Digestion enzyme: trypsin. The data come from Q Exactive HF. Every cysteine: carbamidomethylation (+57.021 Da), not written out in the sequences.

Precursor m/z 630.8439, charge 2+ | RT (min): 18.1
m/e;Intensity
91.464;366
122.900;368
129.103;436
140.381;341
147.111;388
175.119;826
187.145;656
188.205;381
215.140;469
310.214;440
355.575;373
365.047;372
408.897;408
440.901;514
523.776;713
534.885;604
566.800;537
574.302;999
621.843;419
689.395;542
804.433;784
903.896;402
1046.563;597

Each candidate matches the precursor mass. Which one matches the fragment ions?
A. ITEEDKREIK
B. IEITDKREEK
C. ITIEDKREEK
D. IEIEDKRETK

C, namely ITIEDKREEK.

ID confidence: 99%
Annotation: 129.103 [y1-H2O], 147.111 [y1], 187.145 [a2], 215.140 [b2], 310.214 [b3-H2O], 523.776 [y8(2+)], 574.302 [y9(2+)], 621.843 [precursor-H2O(2+)], 689.395 [y5], 804.433 [y6], 1046.563 [y8]